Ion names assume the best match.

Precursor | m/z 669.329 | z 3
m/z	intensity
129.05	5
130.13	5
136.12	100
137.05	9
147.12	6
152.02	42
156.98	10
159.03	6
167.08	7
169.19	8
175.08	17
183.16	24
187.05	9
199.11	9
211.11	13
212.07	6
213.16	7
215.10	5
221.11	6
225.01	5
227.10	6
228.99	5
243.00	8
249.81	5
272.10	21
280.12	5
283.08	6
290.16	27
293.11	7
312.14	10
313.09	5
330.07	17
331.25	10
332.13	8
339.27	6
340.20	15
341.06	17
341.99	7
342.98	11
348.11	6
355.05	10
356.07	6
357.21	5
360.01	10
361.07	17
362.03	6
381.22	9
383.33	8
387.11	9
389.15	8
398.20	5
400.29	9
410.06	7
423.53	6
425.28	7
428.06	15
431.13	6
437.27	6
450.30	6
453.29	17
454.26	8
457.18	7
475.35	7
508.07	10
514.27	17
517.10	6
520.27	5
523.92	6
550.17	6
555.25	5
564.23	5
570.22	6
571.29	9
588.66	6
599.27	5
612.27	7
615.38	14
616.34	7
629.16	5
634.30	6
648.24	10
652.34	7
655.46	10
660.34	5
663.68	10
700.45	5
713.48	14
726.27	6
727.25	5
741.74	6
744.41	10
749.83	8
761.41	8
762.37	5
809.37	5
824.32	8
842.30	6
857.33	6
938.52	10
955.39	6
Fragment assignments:
ion	m/z
y5	555.25
y6 +G	612.27
y7 +T	713.48
y8 +E	842.30
y9 +L	955.39
b2 +SS	175.08
b3 +D	290.16
b4 +V	389.15
b9	938.52
y4-98	400.29
y5-98	457.18
y6-98	514.27
y7-98	615.38
y8-98	744.41
b3-18	272.10
parent-18^3	663.68
y7-98 13C	616.34
Sequence: SSDVPLPLELLETGGS(+79.97)PSK 0.95
PTMs: phosphorylation on S16; Elemental formula: C84H141N20O34P; Calculated mass: 2004.9657 Da; Matched intensity: 20%; Bonds covered: 9 of 18; Source protein: Serine/threonine-protein kinase Nek1 (Nek1, P51954); Species: Mus musculus; Observed mass: 2004.965 Da; Residues whose order the peaks leave open: P5-E9, G15-K19

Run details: The sample originates from Mus musculus. The peptides were measured on Orbitrap Fusion Lumos. Fragment m/z values are accurate only to about 0.5.